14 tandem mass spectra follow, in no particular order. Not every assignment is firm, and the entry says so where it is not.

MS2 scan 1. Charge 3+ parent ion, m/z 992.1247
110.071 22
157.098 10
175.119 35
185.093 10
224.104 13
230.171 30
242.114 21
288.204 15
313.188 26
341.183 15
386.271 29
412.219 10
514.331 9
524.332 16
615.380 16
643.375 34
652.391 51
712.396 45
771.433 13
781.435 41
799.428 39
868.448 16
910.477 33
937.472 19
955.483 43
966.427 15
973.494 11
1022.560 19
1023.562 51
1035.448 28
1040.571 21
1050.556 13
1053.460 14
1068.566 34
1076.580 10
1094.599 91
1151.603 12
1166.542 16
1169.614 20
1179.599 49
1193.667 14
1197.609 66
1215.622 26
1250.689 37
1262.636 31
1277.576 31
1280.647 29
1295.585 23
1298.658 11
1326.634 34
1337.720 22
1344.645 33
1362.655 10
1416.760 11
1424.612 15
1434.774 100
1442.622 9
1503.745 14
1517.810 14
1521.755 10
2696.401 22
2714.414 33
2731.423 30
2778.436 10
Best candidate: (+229.16)-RQES(+79.97)SS(+79.97)SLEM(+15.99)PSGVALEEGAHVLR (0.20) / (+229.16)-RQESS(+79.97)S(+79.97)SLEM(+15.99)PSGVALEEGAHVLR (0.20) / (+229.16)-RQES(+79.97)SSS(+79.97)LEM(+15.99)PSGVALEEGAHVLR (0.20) / (+229.16)-RQES(+79.97)SSSLEM(+15.99)PS(+79.97)GVALEEGAHVLR (0.15)
Fragment matches, assuming the first: 1434.774 = y14, 1094.599 = y10, 652.391 = y6, 1023.562 = y9, 712.396 = b4-H3PO4, 781.435 = y7, 799.428 = b5-H3PO4, 1250.689 = y12, 175.119 = y1, 643.375 = b3, 910.477 = y8, 230.171 = cleaved tag, 386.271 = b1, 313.188 = b3-H2O++, 1295.585 = b9-H3PO4, 110.071 = imm H, 1337.720 = y13, 242.114 = int PSG, 615.380 = a3, 1166.542 = b8-H3PO4, 524.332 = y4, 966.427 = b6-H3PO4, 288.204 = y2, 341.183 = int PSGV, 1193.667 = y11, 1053.460 = b7-H3PO4, 1517.810 = y15-CH4SO, 224.104 = int PSG-H2O, 1416.760 = y14-H2O, 185.093 = int PS, 157.098 = int GV, 412.219 = int PSGVA, 1076.580 = y10-H2O, 1442.622 = b10-H3PO4, 514.331 = b2

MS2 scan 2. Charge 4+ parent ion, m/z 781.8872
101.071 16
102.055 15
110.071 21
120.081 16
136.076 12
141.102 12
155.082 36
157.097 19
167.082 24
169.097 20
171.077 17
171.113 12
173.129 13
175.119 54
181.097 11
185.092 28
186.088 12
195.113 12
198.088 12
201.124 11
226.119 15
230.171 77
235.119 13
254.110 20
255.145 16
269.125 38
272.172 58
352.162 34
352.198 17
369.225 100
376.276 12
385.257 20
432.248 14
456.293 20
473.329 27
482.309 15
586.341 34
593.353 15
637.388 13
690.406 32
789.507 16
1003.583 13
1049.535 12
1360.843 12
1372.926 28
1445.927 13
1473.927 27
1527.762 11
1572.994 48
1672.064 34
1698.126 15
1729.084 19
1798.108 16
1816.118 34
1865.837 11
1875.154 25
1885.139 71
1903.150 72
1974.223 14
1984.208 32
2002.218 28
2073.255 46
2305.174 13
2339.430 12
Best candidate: (+229.16)-TVSS(+79.97)PPTS(+79.97)PRPGSAATVSASTSNIIPPR (0.20) / (+229.16)-TVSS(+79.97)PPTSPRPGS(+79.97)AATVSASTSNIIPPR (0.05)
Fragment matches, assuming the first: 369.225 = y3, 230.171 = cleaved tag, 272.172 = y2, 175.119 = y1, 586.341 = b4-H3PO4, 352.198 = y3-NH3, 255.145 = y2-NH3, 482.309 = y4, 1865.837 = b16-H2O

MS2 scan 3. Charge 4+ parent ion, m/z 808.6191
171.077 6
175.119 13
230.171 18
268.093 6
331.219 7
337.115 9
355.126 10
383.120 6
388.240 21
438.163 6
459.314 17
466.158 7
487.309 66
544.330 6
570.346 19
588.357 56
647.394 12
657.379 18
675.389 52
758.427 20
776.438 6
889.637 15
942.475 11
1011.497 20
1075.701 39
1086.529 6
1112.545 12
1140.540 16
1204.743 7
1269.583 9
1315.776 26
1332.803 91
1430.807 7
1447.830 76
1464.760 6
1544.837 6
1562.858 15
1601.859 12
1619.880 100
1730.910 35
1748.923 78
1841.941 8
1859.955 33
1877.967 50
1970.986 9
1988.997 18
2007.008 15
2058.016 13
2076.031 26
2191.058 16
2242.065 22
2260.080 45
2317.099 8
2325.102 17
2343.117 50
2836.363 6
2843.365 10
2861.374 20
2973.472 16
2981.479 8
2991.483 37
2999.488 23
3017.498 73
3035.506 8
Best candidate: (+229.16)-TGVTSTS(+79.97)DS(+79.97)EEEGDDQEGEK(+229.16)K(+229.16)R (0.95)
Formula: C116[13C]12H212N31[15N]3O58P2; Backbone bonds with an ion: 17 of 21; Protein match: PC4 and SFRS1-interacting protein (PSIP1, O75475)
Fragment matches: 1619.880 = y10, 1332.803 = y7, 1748.923 = y11, 1447.830 = y8, 487.309 = b3, 588.357 = b4, 675.389 = b5, 1877.967 = y12, 1075.701 = y5, 1730.910 = y11-H2O, 1859.955 = y12-H2O, 2076.031 = y14-H3PO4, 1315.776 = y7-NH3, 388.240 = b2, 758.427 = b6-H2O, 570.346 = b4-H2O, 657.379 = b5-H2O, 1988.997 = y13-H2O, 230.171 = cleaved tag, 459.314 = a3, 2191.058 = y15-H3PO4, 2007.008 = y13, 1562.858 = y9, 889.637 = y3, 175.119 = y1, 1601.859 = y10-H2O, 647.394 = a5, 1430.807 = y8-NH3, 331.219 = b1, 1204.743 = y6, 544.330 = int GEK(+229.16), 1544.837 = y9-H2O, 776.438 = b6

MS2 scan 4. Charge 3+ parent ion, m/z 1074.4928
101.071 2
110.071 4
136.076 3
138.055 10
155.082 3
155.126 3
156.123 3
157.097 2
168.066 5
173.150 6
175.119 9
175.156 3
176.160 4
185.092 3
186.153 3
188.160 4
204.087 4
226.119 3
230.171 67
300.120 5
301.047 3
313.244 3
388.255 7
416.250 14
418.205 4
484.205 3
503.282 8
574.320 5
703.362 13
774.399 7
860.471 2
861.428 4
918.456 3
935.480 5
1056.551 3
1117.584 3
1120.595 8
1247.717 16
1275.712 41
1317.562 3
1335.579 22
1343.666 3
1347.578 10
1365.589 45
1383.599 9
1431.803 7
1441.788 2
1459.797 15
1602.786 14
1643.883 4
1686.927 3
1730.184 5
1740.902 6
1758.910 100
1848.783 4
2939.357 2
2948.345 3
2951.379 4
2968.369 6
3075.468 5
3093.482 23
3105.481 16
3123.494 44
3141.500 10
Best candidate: (+229.16)-WSAEASGK(+229.16)PSPSDPGSGTATMMNS(+79.97)SSR (0.30) / (+229.16)-WSAEASGK(+229.16)PSPSDPGSGTATMMNSSS(+79.97)R (0.25) / (+229.16)-WSAEASGK(+229.16)PSPSDPGSGTATMMNSS(+79.97)SR (0.20) / (+229.16)-WSAEASGK(+229.16)PSPSDPGS(+79.97)GTATMMNSSSR (0.05)
Protein match: Transport and Golgi organization protein 1 homolog (MIA3, Q5JRA6)
Fragment matches, assuming the first: 1758.910 = b13, 230.171 = cleaved tag, 1365.589 = y14-H3PO4, 1275.712 = b8, 1247.717 = a8, 1459.797 = b10, 416.250 = b1, 703.362 = b4, 175.119 = y1, 503.282 = b2, 1431.803 = a10, 388.255 = a1, 774.399 = b5, 1740.902 = b13-H2O, 574.320 = b3, 300.120 = int PSD, 1643.883 = b12, 861.428 = b6, 418.205 = y4-H3PO4, 1848.783 = y19-H3PO4, 185.092 = int PS, 918.456 = b7, 155.082 = int PG, 484.205 = int PSPSD, 157.097 = int PS-CO, 1441.788 = b10-H2O

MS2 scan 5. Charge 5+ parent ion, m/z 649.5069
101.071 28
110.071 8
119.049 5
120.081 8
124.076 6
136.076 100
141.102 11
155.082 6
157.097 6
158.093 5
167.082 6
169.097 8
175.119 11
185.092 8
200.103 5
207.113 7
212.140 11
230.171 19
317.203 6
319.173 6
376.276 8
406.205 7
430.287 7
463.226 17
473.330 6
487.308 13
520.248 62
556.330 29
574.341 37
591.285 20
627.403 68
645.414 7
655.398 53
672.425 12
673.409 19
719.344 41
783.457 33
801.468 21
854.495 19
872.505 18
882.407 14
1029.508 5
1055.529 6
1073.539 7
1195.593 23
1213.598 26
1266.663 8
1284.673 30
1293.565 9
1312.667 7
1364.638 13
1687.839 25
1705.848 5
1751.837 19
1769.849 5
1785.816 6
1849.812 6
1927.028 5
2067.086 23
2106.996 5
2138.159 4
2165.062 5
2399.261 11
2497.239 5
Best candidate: (+229.16)-SLGSVQAPS(+79.97)YGARPVSSAAS(+79.97)VYAGAGGSGSR (0.25) / (+229.16)-SLGSVQAPSYGARPVSS(+79.97)AAS(+79.97)VYAGAGGSGSR (0.20) / (+229.16)-SLGSVQAPSYGARPVS(+79.97)SAAS(+79.97)VYAGAGGSGSR (0.20) / (+229.16)-SLGSVQAPS(+79.97)YGARPVSS(+79.97)AASVYAGAGGSGSR (0.10)
Fragment matches, assuming the first: 136.076 = imm Y, 520.248 = y6, 655.398 = b5-H2O, 719.344 = y9, 574.341 = b4, 783.457 = b6-H2O, 556.330 = b4-H2O, 101.071 = imm Q, 801.468 = b6, 591.285 = y7, 673.409 = b5, 230.171 = cleaved tag, 854.495 = b7-H2O, 872.505 = b7, 463.226 = y5, 882.407 = y10, 487.308 = b3, 175.119 = y1, 141.102 = int AP-CO, 169.097 = int AP, 430.287 = b2, 406.205 = y4, 645.414 = a5, 317.203 = b1, 319.173 = y3, 2165.062 = b20-H3PO4, 158.093 = y1-NH3, 200.103 = int QA, 1927.028 = b18-H3PO4

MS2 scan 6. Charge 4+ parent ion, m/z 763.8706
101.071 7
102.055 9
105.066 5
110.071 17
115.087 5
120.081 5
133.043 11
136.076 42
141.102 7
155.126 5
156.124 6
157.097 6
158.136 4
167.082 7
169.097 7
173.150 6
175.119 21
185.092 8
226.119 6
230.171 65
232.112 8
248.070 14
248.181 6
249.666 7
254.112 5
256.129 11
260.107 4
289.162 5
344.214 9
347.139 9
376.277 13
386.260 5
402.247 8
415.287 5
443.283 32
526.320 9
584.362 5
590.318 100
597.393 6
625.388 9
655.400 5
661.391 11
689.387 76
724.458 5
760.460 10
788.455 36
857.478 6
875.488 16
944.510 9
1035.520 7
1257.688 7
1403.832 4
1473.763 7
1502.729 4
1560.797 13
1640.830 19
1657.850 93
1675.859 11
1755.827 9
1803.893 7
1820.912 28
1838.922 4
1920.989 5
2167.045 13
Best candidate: (+229.16)-NVM(+15.99)VVSC(+57.02)VYPSSEK(+229.16)NNSNS(+79.97)LNR (0.55) / (+229.16)-NVM(+15.99)VVSC(+57.02)VYPSSEK(+229.16)NNS(+79.97)NSLNR (0.35)
Protein match: Serine/threonine-protein phosphatase 4 regulatory subunit 2 (PPP4R2, Q9NY27)
Fragment matches, assuming the first: 590.318 = b3, 1657.850 = y13-H3PO4, 689.387 = b4, 230.171 = cleaved tag, 136.076 = imm Y, 788.455 = b5, 443.283 = b2, 1820.912 = y14-H3PO4, 175.119 = y1, 875.488 = b6, 248.070 = int SC(+57.02), 1560.797 = y12-H3PO4, 2167.045 = y17-H3PO4, 133.043 = imm C(cam), 661.391 = a4, 760.460 = a5, 102.055 = imm E, 526.320 = b3-CH4SO, 625.388 = b4-CH4SO, 347.139 = int VSC(+57.02), 1755.827 = y13, 344.214 = b1, 185.092 = int PS, 402.247 = y3, 232.112 = int C(+57.02)V-CO, 167.082 = int PS-H2O, 1035.520 = b7, 1473.763 = y11-H3PO4, 1257.688 = y9-H3PO4, 857.478 = b6-H2O, 157.097 = int PS-CO, 724.458 = b5-CH4SO, 415.287 = a2, 289.162 = y2, 260.107 = int C(+57.02)V

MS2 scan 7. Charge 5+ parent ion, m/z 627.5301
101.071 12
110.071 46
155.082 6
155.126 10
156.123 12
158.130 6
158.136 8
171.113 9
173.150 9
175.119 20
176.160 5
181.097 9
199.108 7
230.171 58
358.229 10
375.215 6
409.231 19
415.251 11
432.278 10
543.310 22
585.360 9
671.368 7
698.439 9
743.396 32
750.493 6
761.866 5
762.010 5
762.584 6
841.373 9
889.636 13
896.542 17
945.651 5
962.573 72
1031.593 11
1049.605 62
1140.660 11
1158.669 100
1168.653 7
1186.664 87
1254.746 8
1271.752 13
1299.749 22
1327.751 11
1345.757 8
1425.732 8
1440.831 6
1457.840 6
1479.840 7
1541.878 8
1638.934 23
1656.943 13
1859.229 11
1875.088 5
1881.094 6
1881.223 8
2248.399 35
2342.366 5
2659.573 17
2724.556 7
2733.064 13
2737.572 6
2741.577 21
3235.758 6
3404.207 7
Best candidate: (+229.16)-K(+229.16)YPDSHLPT(+79.97)LGSK(+229.16)TPPAS(+79.97)PHR (0.60) / (+229.16)-K(+229.16)YPDSHLPTLGSK(+229.16)T(+79.97)PPAS(+79.97)PHR (0.25) / (+229.16)-K(+229.16)YPDSHLPTLGS(+79.97)K(+229.16)TPPAS(+79.97)PHR (0.10)
Protein match: Sickle tail protein homolog (KIAA1217, Q5T5P2)
Fragment matches, assuming the first: 1158.669 = a6, 1186.664 = b6, 962.573 = b4, 1049.605 = b5, 230.171 = cleaved tag, 110.071 = imm H, 743.396 = y7-H3PO4, 1299.749 = b7, 175.119 = y1, 409.231 = y3, 1271.752 = a7, 1031.593 = b5-H2O, 841.373 = y7, 1425.732 = y11-H2O, 1345.757 = y11-H3PO4, 1168.653 = b6-H2O, 1479.840 = b9-H3PO4, 750.493 = b2

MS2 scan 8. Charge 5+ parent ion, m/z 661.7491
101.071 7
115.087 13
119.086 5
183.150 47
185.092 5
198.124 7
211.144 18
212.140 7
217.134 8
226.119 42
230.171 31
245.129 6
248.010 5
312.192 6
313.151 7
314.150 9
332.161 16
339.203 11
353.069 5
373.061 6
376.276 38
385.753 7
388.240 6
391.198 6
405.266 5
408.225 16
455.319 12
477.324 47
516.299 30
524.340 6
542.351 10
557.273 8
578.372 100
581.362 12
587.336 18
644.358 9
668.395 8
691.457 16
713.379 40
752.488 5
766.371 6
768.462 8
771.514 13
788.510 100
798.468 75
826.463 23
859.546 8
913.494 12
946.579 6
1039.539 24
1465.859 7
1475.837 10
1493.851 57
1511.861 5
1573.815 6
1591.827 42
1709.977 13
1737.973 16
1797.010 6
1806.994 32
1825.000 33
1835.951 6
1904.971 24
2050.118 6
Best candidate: (+229.16)-TGQAGS(+79.97)LSGS(+79.97)PK(+229.16)PFSPQLSAPITTK(+229.16) (0.50) / (+229.16)-TGQAGS(+79.97)LSGSPK(+229.16)PFS(+79.97)PQLSAPITTK(+229.16) (0.30) / (+229.16)-TGQAGSLSGS(+79.97)PK(+229.16)PFS(+79.97)PQLSAPITTK(+229.16) (0.10)
Protein match: MYND-type zinc finger-containing chromatin reader ZMYND8 (ZMYND8, Q9ULU4)
Fragment matches, assuming the first: 578.372 = y3, 788.510 = y5, 183.150 = int PI-CO, 477.324 = y2, 1591.827 = b12-H3PO4, 226.119 = int PQ, 713.379 = b6-H3PO4, 376.276 = y1, 230.171 = cleaved tag, 516.299 = b3, 826.463 = b7-H3PO4, 211.144 = int PI, 587.336 = b4, 332.161 = int PFS, 691.457 = y4, 455.319 = int PK(+229.16), 913.494 = b8-H3PO4, 339.203 = int PQL, 644.358 = b5, 314.150 = int PFS-H2O, 859.546 = y6, 217.134 = int PF-CO, 557.273 = int PFSPQ, 385.753 = y5-H2O++, 313.151 = int SPQ, 101.071 = imm Q, 198.124 = int PQ-CO, 1835.951 = b14-H3PO4, 946.579 = y7, 388.240 = b2, 245.129 = int PF, 312.192 = int PIT, 185.092 = int SP

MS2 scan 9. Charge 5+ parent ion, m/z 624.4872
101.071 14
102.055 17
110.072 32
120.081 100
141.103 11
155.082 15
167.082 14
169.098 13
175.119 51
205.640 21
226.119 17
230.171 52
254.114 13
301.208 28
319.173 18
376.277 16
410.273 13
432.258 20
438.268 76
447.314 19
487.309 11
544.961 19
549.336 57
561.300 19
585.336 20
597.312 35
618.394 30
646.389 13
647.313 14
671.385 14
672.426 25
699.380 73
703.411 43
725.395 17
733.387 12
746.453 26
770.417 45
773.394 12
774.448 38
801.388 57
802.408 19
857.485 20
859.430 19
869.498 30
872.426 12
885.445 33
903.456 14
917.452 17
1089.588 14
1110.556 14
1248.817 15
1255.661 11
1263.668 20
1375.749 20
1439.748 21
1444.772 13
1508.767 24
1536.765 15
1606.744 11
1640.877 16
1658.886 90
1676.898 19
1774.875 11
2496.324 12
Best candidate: (+229.16)-AHFNAM(+15.99)FQPSS(+79.97)PTRRPGFS(+79.97)PTSHR (0.50) / (+229.16)-AHFNAM(+15.99)FQPS(+79.97)SPTRRPGFS(+79.97)PTSHR (0.15) / (+229.16)-AHFNAM(+15.99)FQPSSPT(+79.97)RRPGFS(+79.97)PTSHR (0.10) / (+229.16)-AHFNAM(+15.99)FQPS(+79.97)S(+79.97)PTRRPGFSPTSHR (0.05)
Protein match: General transcription factor 3C polypeptide 2 (GTF3C2, Q8WUA4)
Fragment matches, assuming the first: 120.081 = imm F, 438.268 = b2, 699.380 = b4, 230.171 = cleaved tag, 175.119 = y1, 770.417 = b5, 597.312 = y5, 110.072 = imm H, 301.208 = b1, 585.336 = b3, 917.452 = b6, 671.385 = a4, 101.071 = imm Q, 410.273 = a2

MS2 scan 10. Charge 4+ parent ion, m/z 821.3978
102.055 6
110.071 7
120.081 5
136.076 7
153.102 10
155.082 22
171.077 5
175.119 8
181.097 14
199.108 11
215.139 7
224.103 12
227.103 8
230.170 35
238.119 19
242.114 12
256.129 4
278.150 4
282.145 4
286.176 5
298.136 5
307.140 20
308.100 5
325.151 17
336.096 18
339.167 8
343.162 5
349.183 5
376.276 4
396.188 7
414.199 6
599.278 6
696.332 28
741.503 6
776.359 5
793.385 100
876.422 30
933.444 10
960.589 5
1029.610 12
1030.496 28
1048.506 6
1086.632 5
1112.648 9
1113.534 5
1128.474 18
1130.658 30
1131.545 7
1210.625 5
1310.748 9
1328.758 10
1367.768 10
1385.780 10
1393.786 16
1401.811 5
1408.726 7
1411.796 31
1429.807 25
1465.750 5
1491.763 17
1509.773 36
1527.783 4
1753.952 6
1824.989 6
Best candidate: (+229.16)-AGK(+229.16)SGTST(+79.97)PTTPGSTAITPGT(+79.97)PPSYSSR (0.45) / (+229.16)-AGK(+229.16)SGTS(+79.97)TPTTPGSTAITPGT(+79.97)PPSYSSR (0.35)
Fragment matches, assuming the first: 793.385 = y7, 1509.773 = b11-H2O, 230.170 = cleaved tag, 1130.658 = b8-H3PO4, 876.422 = y8-H3PO4, 696.332 = y6, 1030.496 = y10-H3PO4, 1429.807 = b11-H3PO4, 155.082 = int PG, 238.119 = int TPG-H2O, 1128.474 = y10, 336.096 = int PGT(+79.97), 181.097 = int PT-H2O, 242.114 = int PGS, 1029.610 = b7-H2O, 224.103 = int PGS-H2O, 199.108 = int PT, 933.444 = y9-H3PO4, 1328.758 = b10-H3PO4, 175.119 = y1, 215.139 = int IT, 1408.726 = b10-H2O, 1131.545 = y11-H3PO4, 136.076 = imm Y, 414.199 = int PGSTA, 599.278 = y5, 1210.625 = b8-H2O, 349.183 = y3, 343.162 = int TPGS, 960.589 = b6, 776.359 = y7-NH3, 286.176 = int TAI, 1527.783 = b11, 256.129 = int TPG, 282.145 = int PPS

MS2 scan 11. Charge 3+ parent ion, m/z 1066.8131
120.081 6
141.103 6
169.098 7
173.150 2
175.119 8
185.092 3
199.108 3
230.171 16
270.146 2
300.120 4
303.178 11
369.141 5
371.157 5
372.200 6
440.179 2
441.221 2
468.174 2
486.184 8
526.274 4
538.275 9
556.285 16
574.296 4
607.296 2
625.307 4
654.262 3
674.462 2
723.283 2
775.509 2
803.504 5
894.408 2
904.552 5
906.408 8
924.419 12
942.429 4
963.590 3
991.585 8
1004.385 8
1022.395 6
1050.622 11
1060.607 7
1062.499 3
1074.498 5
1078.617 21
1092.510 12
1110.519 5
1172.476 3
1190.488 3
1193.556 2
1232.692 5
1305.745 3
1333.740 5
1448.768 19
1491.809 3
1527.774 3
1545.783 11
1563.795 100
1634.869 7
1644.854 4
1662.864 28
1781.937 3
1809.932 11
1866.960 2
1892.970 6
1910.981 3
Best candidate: (+229.16)-SK(+229.16)ETSSPGTDDVFTPAPSDS(+79.97)PSS(+79.97)QR (0.65) / (+229.16)-SK(+229.16)ETSSPGTDDVFT(+79.97)PAPSDSPSS(+79.97)QR (0.20)
Protein match: Sodium/hydrogen exchanger 1 (SLC9A1, P19634)
Fragment matches, assuming the first: 1563.795 = b11, 1662.864 = b12, 1078.617 = b6, 1448.768 = b10, 230.171 = cleaved tag, 556.285 = y5-H3PO4, 1545.783 = b11-H2O, 1809.932 = b13, 1050.622 = a6, 303.178 = y2, 175.119 = y1, 991.585 = b5, 486.184 = int PGTDD, 1060.607 = b6-H2O, 1634.869 = a12, 169.098 = int PA, 372.200 = y3-H3PO4, 1022.395 = y9-H3PO4, 141.103 = int PA-CO, 120.081 = imm F, 1892.970 = b14-H2O, 1232.692 = b8, 803.504 = b3, 904.552 = b4, 1333.740 = b9, 371.157 = int PGTD, 1644.854 = b12-H2O, 300.120 = int PSD, 654.262 = y5, 1910.981 = b14, 199.108 = int TP, 1781.937 = a13, 963.590 = a5, 1190.488 = y11-H3PO4, 1305.745 = a9, 185.092 = int SP, 270.146 = int TPA, 723.283 = y6-H3PO4, 674.462 = b2, 775.509 = a3

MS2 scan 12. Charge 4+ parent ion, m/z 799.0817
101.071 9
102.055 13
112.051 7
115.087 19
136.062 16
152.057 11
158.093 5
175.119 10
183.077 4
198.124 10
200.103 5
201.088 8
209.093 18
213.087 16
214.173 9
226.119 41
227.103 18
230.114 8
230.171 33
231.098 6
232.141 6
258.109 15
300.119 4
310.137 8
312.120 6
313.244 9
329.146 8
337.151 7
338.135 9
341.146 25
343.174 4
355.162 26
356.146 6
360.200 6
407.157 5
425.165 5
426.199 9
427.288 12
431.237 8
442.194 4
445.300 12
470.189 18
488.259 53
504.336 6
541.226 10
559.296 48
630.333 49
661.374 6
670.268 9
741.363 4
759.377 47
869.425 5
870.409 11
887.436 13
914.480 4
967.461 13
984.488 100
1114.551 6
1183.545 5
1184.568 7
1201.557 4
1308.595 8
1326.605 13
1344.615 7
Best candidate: (+42.01)-TT(+79.97)ESGSDS(+79.97)ESK(+229.16)PDQEAEPQEAAGAQGR (0.10) / (+42.01)-TT(+79.97)ESGSDSES(+79.97)K(+229.16)PDQEAEPQEAAGAQGR (0.10) / (+42.01)-TT(+79.97)ES(+79.97)GSDSESK(+229.16)PDQEAEPQEAAGAQGR (0.10) / (+42.01)-TT(+79.97)ESGS(+79.97)DSESK(+229.16)PDQEAEPQEAAGAQGR (0.10)
Fragment matches, assuming the first: 984.488 = y10, 488.259 = y5, 630.333 = y7, 559.296 = y6, 759.377 = y8, 226.119 = int PQ, 230.171 = cleaved tag, 355.162 = int EPQ, 341.146 = int PDQ, 227.103 = b2-H3PO4, 470.189 = int PDQE, 213.087 = int PD, 258.109 = int QE, 102.055 = imm E, 967.461 = y10-NH3, 887.436 = y9, 445.300 = int SK(+229.16), 427.288 = int SK(+229.16)-H2O, 870.409 = y9-NH3, 541.226 = int PDQEA, 175.119 = y1, 198.124 = int PQ-CO, 670.268 = int PDQEAE, 101.071 = imm Q, 426.199 = int AEPQ, 329.146 = int QEA, 431.237 = y4, 201.088 = int EA, 230.114 = int QE-CO, 337.151 = int EPQ-H2O, 1184.568 = y12, 360.200 = y3, 232.141 = y2, 356.146 = b3-H3PO4, 869.425 = y9-H2O, 200.103 = int AQ, 158.093 = y1-NH3, 183.077 = int EA-H2O, 741.363 = y8-H2O, 343.174 = y3-NH3

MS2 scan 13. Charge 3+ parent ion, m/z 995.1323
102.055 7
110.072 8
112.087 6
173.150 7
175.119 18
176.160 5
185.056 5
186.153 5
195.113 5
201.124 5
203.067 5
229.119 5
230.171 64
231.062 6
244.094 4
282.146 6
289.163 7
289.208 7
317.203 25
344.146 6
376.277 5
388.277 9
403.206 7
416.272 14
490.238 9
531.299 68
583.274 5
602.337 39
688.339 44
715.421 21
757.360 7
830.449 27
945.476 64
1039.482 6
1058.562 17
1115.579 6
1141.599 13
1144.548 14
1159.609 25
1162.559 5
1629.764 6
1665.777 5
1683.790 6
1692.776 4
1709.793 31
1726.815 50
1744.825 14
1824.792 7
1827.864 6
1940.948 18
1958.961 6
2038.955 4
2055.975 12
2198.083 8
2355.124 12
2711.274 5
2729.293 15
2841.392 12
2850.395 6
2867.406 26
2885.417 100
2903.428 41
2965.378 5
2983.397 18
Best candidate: (+229.16)-SVDALDDLTPPSTAESGSRS(+79.97)PTSNGGR (0.85)
Formula: C115[13C]4H197N35[15N]O51P; Backbone bonds with an ion: 14 of 26; Protein match: Lipolysis-stimulated lipoprotein receptor (LSR, Q86X29)
Fragment matches: 531.299 = b3, 945.476 = b7, 230.171 = cleaved tag, 1726.815 = y18-H3PO4, 688.339 = y7, 602.337 = b4, 830.449 = b6, 317.203 = b1, 1159.609 = b9, 715.421 = b5, 175.119 = y1, 1940.948 = y20-H3PO4, 2983.397 = precursor, 1058.562 = b8, 1144.548 = y12-H3PO4, 416.272 = b2, 1141.599 = b9-H2O, 2355.124 = y24-H3PO4, 2055.975 = y21-H3PO4, 490.238 = y5, 388.277 = a2, 2198.083 = b20-H3PO4, 403.206 = y4, 102.055 = imm E, 289.163 = y3, 1824.792 = y18, 289.208 = a1, 757.360 = y8-H3PO4, 231.062 = int DD, 112.087 = imm R-NH3, 282.146 = int PPS, 1827.864 = y19-H3PO4, 344.146 = int LDD, 1629.764 = y17-H3PO4, 203.067 = int DD-CO, 583.274 = int PPSTAE, 229.119 = int LD, 195.113 = int PP, 201.124 = int LD-CO

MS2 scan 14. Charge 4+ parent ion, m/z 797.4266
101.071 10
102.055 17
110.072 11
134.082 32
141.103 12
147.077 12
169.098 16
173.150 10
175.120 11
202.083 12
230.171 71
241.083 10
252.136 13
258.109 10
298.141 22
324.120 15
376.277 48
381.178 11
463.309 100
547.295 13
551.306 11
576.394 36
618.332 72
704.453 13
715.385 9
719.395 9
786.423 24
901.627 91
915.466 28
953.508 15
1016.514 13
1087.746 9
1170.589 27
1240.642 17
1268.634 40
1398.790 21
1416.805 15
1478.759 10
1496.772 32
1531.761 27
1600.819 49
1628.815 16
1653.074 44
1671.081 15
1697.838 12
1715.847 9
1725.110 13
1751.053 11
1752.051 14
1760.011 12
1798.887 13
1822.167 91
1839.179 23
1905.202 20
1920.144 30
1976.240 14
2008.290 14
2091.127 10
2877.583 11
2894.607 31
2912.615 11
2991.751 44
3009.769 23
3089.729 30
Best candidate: (+229.16)-SETAPAETAT(+79.97)PAPVEK(+229.16)S(+79.97)PAK(+229.16)K(+229.16) (0.98)
Formula: C123[13C]16H234N28[15N]4O47P2; Backbone bonds with an ion: 9 of 20; Protein match: Histone H1.5 (H1-5, P16401)
Fragment matches: 901.627 = y4, 618.332 = b4, 230.171 = cleaved tag, 376.277 = y1, 1653.074 = y9-H3PO4, 915.466 = b7, 1170.589 = b10-H3PO4, 786.423 = b6, 298.141 = int PAE, 102.055 = imm E, 1752.051 = y9 iso1, 547.295 = b3, 1016.514 = b8, 1751.053 = y9, 715.385 = b5

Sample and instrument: The sample was obtained from Homo sapiens. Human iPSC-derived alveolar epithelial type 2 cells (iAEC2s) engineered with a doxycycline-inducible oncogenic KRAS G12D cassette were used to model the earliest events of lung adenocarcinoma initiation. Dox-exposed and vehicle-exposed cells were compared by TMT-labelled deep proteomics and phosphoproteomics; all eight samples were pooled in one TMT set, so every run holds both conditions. The digest was prepared with trypsin. The peptides were measured on Q Exactive HF-X. The software merged each recognised isotope cluster into one peak at charge 1.